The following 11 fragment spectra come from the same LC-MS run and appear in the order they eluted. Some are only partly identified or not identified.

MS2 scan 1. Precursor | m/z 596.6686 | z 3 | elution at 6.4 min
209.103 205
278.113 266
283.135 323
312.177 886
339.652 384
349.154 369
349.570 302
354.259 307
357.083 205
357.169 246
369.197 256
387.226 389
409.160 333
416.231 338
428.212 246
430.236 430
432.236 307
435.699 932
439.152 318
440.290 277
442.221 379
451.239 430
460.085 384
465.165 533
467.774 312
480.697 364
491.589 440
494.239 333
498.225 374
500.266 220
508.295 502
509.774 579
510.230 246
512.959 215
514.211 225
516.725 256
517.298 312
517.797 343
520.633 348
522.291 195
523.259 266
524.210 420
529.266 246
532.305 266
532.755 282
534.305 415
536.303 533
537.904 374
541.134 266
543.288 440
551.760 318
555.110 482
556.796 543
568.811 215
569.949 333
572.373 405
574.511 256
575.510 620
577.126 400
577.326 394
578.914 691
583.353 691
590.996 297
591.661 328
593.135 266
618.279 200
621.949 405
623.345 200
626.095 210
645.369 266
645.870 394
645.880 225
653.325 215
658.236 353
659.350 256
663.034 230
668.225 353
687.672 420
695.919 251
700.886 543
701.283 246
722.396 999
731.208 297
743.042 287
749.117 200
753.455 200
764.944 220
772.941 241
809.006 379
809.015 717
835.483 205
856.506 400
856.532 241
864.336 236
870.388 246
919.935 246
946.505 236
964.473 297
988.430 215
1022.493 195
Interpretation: NQKQQKPTLSGQRFK - 90%
Modified residues: none
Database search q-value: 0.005
Fragment annotation:
m/z 508.295: y9-H2O++
m/z 517.298: y9++
m/z 517.797: y9++ isotope
m/z 568.811: b10-NH3++
m/z 577.326: b10++
m/z 590.996: prec-NH3+++
m/z 645.369: y11++
m/z 645.870: y11++ isotope
m/z 700.886: y12-NH3++
m/z 722.396: y6+
m/z 764.944: y13-NH3++
m/z 835.483: y7+

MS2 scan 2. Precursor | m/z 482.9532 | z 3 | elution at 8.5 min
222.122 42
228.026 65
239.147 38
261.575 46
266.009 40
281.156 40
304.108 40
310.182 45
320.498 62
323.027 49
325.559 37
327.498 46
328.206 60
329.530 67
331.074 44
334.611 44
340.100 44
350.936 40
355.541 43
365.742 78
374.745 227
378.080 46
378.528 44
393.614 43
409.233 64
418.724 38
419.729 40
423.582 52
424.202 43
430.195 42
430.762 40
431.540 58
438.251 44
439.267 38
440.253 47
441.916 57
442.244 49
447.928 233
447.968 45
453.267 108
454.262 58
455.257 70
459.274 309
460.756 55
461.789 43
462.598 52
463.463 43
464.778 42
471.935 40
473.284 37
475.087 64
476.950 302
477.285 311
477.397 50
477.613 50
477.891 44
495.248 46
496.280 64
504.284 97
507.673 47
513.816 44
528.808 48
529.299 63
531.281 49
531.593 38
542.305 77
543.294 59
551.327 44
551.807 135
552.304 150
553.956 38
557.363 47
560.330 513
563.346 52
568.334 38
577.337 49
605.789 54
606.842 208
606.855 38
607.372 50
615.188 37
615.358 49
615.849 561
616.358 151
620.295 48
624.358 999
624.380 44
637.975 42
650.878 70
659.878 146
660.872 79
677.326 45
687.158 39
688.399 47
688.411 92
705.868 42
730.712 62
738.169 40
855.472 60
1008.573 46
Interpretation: AKQIEEARKVFK - 99%
Modified residues: none
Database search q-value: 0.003
Fragment annotation:
m/z 310.182: b3-H2O+
m/z 374.745: y6++
m/z 439.267: y7++
m/z 459.274: y11+++
m/z 476.950: prec-H2O+++
m/z 477.285: prec-NH3+++
m/z 551.327: y9-H2O++
m/z 551.807: y9-NH3++
m/z 552.304: b5-H2O+
m/z 560.330: y9++
m/z 568.334: b10-H2O++
m/z 577.337: b10++
m/z 615.358: y10-H2O++
m/z 615.849: y10-NH3++
m/z 624.358: y10++
m/z 650.878: b11++
m/z 688.411: y11++

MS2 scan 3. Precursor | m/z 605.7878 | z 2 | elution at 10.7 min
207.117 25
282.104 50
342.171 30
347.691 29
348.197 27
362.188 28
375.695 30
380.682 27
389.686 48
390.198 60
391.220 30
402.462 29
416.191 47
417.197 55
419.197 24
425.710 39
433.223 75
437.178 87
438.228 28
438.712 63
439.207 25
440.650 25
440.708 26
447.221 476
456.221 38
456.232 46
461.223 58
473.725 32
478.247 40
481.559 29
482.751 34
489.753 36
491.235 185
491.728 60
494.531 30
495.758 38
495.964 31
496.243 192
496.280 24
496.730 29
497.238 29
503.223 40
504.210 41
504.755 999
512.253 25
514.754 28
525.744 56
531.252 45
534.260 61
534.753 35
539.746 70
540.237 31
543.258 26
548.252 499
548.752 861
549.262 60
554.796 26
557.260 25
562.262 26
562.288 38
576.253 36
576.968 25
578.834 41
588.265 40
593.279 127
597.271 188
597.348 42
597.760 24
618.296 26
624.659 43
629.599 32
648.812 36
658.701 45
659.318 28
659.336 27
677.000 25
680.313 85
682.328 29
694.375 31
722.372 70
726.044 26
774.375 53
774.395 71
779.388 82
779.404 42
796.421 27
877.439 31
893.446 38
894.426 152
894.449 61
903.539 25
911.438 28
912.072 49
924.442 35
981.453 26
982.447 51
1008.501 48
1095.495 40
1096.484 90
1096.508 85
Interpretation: SDPHRSPFGNP - 99%
Modified residues: none
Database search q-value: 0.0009
Fragment annotation:
m/z 282.104: b3-H2O+
m/z 391.220: internal PHR
m/z 416.191: y4-H2O+
m/z 437.178: b4+
m/z 447.221: y8-H2O++
m/z 456.232: y8++
m/z 491.235: b9++
m/z 495.758: y9-H2O++
m/z 496.243: y9-NH3++
m/z 504.755: y9++
m/z 531.252: y5+
m/z 539.746: b10-NH3++
m/z 548.252: b10++
m/z 562.262: y10++
m/z 576.253: b5-NH3+
m/z 593.279: b5+
m/z 597.271: prec-NH3++
m/z 618.296: y6+
m/z 680.313: b6+
m/z 722.372: internal PHRSPF
m/z 774.395: y7+
m/z 893.446: y8-H2O+
m/z 894.426: y8-NH3+
m/z 911.438: y8+
m/z 924.442: b8+
m/z 981.453: b9+
m/z 1008.501: y9+
m/z 1095.495: b10+

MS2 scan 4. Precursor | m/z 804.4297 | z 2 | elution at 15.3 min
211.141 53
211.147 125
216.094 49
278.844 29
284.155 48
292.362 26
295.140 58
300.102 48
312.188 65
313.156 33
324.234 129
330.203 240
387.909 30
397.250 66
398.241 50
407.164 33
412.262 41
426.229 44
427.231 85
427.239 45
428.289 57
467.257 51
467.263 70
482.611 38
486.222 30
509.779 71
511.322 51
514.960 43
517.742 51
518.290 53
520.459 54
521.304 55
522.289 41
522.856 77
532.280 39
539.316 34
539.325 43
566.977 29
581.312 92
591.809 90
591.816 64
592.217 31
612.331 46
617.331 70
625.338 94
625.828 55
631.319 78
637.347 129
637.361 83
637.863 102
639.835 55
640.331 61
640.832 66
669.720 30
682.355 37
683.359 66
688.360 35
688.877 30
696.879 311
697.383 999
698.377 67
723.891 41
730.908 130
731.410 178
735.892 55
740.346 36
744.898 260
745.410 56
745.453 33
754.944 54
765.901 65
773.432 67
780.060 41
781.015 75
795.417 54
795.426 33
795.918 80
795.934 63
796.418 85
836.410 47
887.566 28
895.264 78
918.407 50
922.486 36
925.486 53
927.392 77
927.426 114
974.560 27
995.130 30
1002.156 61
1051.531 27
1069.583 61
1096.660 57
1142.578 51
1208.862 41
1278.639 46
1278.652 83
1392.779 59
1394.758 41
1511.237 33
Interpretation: SQPLLGSSRQSHPLT - 99%
Modified residues: none
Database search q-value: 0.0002
Fragment annotation:
m/z 216.094: b2+
m/z 295.140: b3-H2O+
m/z 312.188: y3-H2O+
m/z 313.156: b3+
m/z 330.203: y3+
m/z 398.241: a4+
m/z 426.229: b4+
m/z 467.263: y4+
m/z 511.322: a5+
m/z 521.304: b5-H2O+
m/z 522.289: b5-NH3+
m/z 539.316: b5+
m/z 591.816: y11++
m/z 631.319: b12-NH3++
m/z 639.835: b12++
m/z 640.331: b12++ isotope
m/z 640.832: b12++ 2nd isotope
m/z 682.355: y6+
m/z 688.360: b13++
m/z 696.879: y13++
m/z 735.892: b14-H2O++
m/z 744.898: b14++
m/z 795.426: prec-H2O++
m/z 795.918: prec-NH3++
m/z 796.418: prec-NH3++ isotope
m/z 925.486: y8+
m/z 1051.531: y10-H2O+
m/z 1278.652: b12+
m/z 1392.779: y13+

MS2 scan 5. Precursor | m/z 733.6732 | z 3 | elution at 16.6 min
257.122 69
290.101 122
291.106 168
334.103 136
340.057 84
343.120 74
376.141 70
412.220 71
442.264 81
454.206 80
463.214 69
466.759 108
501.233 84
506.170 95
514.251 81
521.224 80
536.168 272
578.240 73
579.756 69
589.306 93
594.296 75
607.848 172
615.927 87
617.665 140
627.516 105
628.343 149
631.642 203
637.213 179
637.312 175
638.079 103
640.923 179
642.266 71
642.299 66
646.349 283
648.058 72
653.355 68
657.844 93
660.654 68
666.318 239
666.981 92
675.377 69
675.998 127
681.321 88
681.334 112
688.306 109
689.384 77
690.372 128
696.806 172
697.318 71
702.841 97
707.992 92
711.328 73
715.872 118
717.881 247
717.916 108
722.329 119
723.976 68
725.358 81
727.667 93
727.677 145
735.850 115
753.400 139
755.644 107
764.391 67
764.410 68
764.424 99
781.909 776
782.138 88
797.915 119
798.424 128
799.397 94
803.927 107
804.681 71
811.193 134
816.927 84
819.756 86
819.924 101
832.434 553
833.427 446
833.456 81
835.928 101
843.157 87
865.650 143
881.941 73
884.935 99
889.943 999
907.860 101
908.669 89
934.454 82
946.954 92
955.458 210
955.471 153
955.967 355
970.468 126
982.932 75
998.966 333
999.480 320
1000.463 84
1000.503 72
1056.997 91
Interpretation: SDSMDTGAGSIREAGGAFGKRE - 90%
Modified residues: none
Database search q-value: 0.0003
Fragment annotation:
m/z 290.101: b3+
m/z 536.168: b5+
m/z 589.306: y11++
m/z 637.213: b6+
m/z 637.312: y19+++
m/z 689.384: y6-H2O+
m/z 717.881: y14++
m/z 727.667: prec-H2O+++
m/z 753.400: y15++
m/z 764.410: y7+
m/z 781.909: y16++
m/z 832.434: y17++
m/z 889.943: y18++
m/z 946.954: y19-NH3++
m/z 955.458: y19++
m/z 955.967: y19++ isotope
m/z 998.966: y20++

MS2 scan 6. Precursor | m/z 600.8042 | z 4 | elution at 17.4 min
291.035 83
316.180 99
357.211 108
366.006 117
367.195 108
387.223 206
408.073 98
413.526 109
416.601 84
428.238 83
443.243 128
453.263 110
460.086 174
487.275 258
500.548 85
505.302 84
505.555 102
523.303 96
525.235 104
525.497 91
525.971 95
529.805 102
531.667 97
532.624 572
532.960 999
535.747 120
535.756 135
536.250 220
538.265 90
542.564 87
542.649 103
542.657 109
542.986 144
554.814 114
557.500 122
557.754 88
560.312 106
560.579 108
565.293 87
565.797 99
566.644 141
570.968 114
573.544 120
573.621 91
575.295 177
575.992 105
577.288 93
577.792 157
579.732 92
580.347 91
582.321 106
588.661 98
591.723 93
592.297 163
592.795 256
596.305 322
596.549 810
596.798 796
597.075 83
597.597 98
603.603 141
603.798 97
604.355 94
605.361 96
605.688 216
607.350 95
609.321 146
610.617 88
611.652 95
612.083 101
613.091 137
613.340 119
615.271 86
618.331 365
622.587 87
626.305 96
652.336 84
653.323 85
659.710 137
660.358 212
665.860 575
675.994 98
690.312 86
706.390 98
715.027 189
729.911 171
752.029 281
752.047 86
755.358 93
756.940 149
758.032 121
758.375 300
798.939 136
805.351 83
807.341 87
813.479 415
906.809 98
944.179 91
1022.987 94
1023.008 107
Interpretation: KEVSMDDHKLSLDELHRKYG - 99%
Modified residues: none
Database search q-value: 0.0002
Fragment annotation:
m/z 357.211: b3+
m/z 367.195: y3+
m/z 387.223: y6++
m/z 523.303: y4+
m/z 532.624: y13+++
m/z 532.960: y13+++ isotope
m/z 535.747: b9++
m/z 565.797: y9++
m/z 570.968: y14+++
m/z 575.295: b5+
m/z 592.297: b10++
m/z 596.305: prec-H2O++++
m/z 596.549: prec-NH3++++
m/z 596.798: prec-NH3++++ isotope
m/z 609.321: y10++
m/z 660.358: y5+
m/z 665.860: y11++
m/z 690.312: b6+
m/z 715.027: y18+++
m/z 729.911: y12++
m/z 758.032: y19+++
m/z 805.351: b7+

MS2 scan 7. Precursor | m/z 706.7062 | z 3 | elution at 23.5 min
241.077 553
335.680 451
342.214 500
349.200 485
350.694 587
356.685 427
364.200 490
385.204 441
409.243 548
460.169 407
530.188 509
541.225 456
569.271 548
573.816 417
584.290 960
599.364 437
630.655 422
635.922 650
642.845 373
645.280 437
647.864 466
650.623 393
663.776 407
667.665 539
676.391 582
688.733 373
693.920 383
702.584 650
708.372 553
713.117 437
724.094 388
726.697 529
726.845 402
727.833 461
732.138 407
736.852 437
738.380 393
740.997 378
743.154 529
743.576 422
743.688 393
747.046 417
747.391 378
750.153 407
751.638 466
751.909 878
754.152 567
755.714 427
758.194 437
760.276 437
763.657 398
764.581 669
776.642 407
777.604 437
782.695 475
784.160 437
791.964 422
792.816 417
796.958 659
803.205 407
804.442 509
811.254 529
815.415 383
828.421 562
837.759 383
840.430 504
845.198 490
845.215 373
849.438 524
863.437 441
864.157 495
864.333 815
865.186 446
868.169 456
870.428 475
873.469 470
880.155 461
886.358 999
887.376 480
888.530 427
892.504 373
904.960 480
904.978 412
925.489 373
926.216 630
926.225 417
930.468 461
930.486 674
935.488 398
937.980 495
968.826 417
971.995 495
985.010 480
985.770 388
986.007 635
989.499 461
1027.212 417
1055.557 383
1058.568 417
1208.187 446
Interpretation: YQVPSRDAASVLKQDRER - 60%; something else - 40%
Fragment annotation:
m/z 708.372: b13++
m/z 904.978: y16-H2O++

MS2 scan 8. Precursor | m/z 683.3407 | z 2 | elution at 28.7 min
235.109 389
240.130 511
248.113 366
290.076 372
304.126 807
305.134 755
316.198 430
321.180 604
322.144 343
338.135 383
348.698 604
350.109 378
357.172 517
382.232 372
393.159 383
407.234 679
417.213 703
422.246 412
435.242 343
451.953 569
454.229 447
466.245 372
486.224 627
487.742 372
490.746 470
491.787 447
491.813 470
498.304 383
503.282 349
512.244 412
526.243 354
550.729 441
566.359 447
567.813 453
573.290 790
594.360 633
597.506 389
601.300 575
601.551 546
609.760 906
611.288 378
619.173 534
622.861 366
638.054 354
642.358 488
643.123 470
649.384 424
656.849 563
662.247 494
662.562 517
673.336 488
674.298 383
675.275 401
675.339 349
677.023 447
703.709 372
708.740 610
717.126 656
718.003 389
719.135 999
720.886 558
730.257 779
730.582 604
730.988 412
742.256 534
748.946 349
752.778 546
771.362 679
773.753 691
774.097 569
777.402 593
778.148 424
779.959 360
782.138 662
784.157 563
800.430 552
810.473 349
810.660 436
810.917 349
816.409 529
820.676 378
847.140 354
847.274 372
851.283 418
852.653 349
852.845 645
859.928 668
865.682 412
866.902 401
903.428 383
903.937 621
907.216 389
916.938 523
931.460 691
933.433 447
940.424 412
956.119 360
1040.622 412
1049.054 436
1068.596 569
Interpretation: FSSLMNLEEKPA - 90%
Modified residues: none
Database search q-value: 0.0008
Fragment annotation:
m/z 235.109: b2+
m/z 304.126: b3-H2O+
m/z 322.144: b3+
m/z 417.213: b4-H2O+
m/z 573.290: y5+
m/z 601.300: y11-NH3++
m/z 800.430: y7+
m/z 931.460: y8+

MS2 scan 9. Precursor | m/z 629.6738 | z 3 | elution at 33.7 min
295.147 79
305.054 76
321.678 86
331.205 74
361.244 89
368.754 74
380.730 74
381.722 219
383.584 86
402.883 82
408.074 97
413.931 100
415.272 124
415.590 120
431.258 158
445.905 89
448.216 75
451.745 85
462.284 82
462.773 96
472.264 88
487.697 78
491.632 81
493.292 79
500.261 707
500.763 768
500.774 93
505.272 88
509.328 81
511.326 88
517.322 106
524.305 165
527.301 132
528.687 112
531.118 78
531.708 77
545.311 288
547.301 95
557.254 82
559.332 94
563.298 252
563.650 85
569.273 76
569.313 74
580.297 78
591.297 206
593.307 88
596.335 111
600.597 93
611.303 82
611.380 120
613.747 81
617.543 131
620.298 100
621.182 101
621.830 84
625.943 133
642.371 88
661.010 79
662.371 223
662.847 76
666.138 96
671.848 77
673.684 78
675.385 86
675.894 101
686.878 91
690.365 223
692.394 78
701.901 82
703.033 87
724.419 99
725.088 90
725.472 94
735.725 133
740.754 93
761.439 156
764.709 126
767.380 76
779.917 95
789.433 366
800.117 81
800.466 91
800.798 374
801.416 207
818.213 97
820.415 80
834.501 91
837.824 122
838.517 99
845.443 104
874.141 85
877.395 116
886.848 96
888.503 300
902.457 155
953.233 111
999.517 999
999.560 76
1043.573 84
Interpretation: VVSKMPFVPTNYYTLK - 99%
Modified residues: none
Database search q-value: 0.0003
Fragment annotation:
m/z 361.244: y3+
m/z 500.261: y8++
m/z 500.763: y8++ isotope
m/z 524.305: y4+
m/z 527.301: b5-H2O+
m/z 545.311: b5+
m/z 642.371: b6+
m/z 662.847: y11-H2O++
m/z 671.848: y11++
m/z 761.439: a7+
m/z 789.433: b7+
m/z 801.416: y6+
m/z 888.503: b8+
m/z 902.457: y7+
m/z 999.517: y8+

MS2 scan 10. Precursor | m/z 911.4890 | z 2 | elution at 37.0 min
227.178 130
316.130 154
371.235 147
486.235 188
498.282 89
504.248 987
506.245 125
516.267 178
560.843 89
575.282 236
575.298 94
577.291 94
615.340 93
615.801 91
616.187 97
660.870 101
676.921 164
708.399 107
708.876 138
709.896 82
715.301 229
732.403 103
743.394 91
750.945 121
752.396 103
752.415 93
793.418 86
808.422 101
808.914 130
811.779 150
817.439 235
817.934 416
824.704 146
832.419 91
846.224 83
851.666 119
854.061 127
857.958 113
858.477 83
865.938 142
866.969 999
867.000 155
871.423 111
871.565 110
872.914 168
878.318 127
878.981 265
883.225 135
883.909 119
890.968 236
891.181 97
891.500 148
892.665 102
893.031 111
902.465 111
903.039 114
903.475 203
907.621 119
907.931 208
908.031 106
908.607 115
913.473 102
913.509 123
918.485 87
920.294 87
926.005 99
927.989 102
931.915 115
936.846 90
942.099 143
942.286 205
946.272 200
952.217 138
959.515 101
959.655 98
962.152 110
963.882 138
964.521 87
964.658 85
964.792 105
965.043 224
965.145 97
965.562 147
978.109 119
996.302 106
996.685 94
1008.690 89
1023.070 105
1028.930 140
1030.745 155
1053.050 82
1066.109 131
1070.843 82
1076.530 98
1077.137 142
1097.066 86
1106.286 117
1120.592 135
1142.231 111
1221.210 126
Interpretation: [+42.0106]-AKFIRNFAEKAPSMVA - 90%
Modified residues: acetylation on the N-terminus
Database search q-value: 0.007
Fragment annotation:
m/z 486.235: y5-H2O+
m/z 504.248: y5+
m/z 575.282: y6+
m/z 615.340: b10-H2O++
m/z 708.399: b12++
m/z 708.876: y13-NH3++
m/z 743.394: b13-NH3++
m/z 808.422: b14-H2O++
m/z 808.914: b14-NH3++
m/z 817.439: b14++
m/z 817.934: b14++ isotope
m/z 832.419: y8+
m/z 857.958: b15-H2O++
m/z 866.969: b15++
m/z 902.465: prec-H2O++
m/z 903.475: y9+

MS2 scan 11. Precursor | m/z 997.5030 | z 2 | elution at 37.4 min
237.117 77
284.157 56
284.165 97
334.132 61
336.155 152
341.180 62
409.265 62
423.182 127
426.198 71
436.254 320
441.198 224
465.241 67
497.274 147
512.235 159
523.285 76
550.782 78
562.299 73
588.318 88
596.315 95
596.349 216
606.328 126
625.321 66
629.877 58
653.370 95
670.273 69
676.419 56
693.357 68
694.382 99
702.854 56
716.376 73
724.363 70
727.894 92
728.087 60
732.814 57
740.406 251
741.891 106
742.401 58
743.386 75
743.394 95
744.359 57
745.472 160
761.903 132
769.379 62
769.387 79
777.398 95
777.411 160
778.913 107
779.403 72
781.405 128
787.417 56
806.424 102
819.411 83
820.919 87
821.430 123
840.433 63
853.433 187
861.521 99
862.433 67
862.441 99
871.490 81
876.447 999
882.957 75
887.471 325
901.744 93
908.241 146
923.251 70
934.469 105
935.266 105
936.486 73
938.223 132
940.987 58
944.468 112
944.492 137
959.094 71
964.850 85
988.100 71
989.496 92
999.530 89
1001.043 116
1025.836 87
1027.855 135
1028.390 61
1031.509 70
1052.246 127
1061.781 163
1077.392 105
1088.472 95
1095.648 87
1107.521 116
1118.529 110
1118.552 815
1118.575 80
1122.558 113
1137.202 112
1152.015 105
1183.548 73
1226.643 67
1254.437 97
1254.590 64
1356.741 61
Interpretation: [+42.0106]-AAVGRVGSFGSSPPGLASTYA - 99%
Modified residues: acetylation on the N-terminus
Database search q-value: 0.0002
Fragment annotation:
m/z 284.157: b3+
m/z 336.155: y3-H2O+
m/z 341.180: b4+
m/z 423.182: y4-H2O+
m/z 436.254: internal PPGLA
m/z 441.198: y4+
m/z 497.274: b5+
m/z 512.235: y5+
m/z 523.285: internal PPGLAS
m/z 550.782: b12-H2O++
m/z 596.349: b6+
m/z 625.321: y6+
m/z 653.370: b7+
m/z 740.406: b8+
m/z 741.891: b16++
m/z 777.411: b17++
m/z 779.403: y8+
m/z 820.919: b18++
m/z 862.441: b19-H2O++
m/z 876.447: y9+
m/z 887.471: b9+
m/z 940.987: y20++
m/z 944.468: b20-NH3++
m/z 944.492: b10+
m/z 1031.509: b11+
m/z 1107.521: y12+
m/z 1118.552: b12+
m/z 1254.590: y13+

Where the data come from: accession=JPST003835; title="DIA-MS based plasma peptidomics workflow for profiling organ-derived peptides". The sample analysed here came from Mus musculus. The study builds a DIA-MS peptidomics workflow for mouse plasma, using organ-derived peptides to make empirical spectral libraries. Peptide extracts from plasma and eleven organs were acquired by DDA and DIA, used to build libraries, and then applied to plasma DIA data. The sample: material: kidney; extract: endogenous peptide extract. No protease was added before measurement. MS used: timsTOF HT.